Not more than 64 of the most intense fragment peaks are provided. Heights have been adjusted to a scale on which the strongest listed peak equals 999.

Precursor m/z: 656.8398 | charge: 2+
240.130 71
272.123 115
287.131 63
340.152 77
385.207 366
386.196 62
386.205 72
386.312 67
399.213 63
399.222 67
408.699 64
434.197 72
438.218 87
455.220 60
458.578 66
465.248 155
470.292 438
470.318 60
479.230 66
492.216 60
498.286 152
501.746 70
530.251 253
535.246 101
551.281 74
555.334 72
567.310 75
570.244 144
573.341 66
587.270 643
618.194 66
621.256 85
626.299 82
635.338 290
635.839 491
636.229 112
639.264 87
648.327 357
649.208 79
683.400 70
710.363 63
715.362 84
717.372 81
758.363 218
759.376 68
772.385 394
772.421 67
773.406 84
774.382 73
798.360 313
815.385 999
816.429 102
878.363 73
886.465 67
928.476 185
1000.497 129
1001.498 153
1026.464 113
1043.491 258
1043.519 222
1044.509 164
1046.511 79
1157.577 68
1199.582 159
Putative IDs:
1) LGVDIGK[Carbamyl]GPEER, probability 0.90
Mods: carbamylation on K7
Precursor error: -10.1 ppm
Intensity explained: 49%
Cleavages seen: 7 of 11
Order not fixed by the main ion series: G2-V3, P9-R12
Annotated peaks: internal GVD 272.12 | y2-NH3 287.13 | b4 385.21 | internal K[Carbamyl]GPE 455.22 | a5 470.29 | b5 498.29 | y4 530.25 | y5-NH3 570.24 | y5 587.27 | p-NH3²⁺ 648.33 | y6 758.36 | y7-NH3 798.36 | y7 815.39 | y8 928.48 | y9-NH3 1026.46 | y9 1043.52 | y11 1199.58

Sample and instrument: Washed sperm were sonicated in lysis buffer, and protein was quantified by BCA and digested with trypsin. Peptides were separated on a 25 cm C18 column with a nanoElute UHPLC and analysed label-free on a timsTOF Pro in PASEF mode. Experimental condition: organism: Macaca fascicularis; material: sperm. For digestion, trypsin was used. Note that the instrument was timsTOF Pro.